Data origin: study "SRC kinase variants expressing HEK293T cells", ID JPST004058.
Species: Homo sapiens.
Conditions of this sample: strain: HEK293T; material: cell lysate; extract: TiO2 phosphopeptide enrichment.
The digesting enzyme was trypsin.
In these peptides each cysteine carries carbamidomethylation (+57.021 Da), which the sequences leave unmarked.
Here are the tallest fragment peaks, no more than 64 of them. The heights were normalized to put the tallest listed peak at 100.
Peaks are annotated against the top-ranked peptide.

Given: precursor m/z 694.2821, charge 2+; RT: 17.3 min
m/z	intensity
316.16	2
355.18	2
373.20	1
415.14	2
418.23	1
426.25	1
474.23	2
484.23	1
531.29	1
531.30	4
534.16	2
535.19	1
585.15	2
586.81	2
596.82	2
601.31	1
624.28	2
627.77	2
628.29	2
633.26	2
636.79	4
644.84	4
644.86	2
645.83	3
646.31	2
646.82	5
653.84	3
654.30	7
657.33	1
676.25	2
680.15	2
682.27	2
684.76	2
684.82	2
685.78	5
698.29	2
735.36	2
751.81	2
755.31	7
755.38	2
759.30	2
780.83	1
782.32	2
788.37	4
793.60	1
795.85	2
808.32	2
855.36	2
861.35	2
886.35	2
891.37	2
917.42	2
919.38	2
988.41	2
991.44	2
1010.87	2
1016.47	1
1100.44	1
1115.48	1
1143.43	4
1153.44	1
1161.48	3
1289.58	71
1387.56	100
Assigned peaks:
531.29 → y4
633.26 → b5
657.33 → y6-98
685.78 → prec-17^2
698.29 → y5
755.31 → y6
759.30 → b7-98
788.37 → y7-98
886.35 → y7
917.42 → y8-98
1115.48 → b10-98
1161.48 → y10-98
1387.56 → prec
Candidate peptides:
- KDEEMGS(+79.97)LQDR: 0.90
Formula: C51H87N16O25PS | Monoisotopic mass: 1386.5487 Da | Error: +0.7 ppm | Matched intensity: 43% | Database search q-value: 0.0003 | From protein: Centrosomal protein of 128 kDa (CEP128, Q6ZU80) | Organism: Homo sapiens